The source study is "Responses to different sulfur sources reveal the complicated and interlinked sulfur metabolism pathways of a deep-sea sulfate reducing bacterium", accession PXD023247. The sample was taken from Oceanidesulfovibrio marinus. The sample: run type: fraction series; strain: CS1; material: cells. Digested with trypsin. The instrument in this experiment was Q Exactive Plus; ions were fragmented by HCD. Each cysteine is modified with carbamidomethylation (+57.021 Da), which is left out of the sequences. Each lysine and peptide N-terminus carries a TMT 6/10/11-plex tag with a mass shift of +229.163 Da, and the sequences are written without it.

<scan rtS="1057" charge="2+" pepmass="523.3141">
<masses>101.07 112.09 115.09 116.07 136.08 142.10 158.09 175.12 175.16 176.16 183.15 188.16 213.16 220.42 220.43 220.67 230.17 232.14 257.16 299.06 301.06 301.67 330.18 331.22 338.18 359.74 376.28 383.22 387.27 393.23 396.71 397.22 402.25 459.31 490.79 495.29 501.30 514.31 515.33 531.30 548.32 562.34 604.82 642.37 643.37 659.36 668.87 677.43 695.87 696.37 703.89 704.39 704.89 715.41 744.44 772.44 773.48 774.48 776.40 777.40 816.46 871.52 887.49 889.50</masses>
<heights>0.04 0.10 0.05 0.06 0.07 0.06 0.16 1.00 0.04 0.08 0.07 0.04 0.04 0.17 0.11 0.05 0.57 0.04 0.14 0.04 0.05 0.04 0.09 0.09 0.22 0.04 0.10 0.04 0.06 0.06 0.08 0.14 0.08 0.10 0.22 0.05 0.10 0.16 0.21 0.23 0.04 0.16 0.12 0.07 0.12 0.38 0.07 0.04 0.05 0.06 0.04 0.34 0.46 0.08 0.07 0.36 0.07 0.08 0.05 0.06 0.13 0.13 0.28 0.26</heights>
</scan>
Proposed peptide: TAEQLVR 0.99
Calculated monoisotopic mass: 1044.6130 Da; Error: +0.6 ppm; Intensity explained: 44%; Residues whose order the peaks leave open: none
What each peak is: 101.07: Imm-Q, 112.09: Imm-R-NH3, 158.09: y1-NH3, 175.12: y1, 230.17: whole tag, 257.16: y2-NH3, 331.22: b1, 387.27: y3, 402.25: b2, 514.31: p-H2O 2+, 515.33: y4, 531.30: b3, 659.36: b4, 715.41: y6, 744.44: a5, 772.44: b5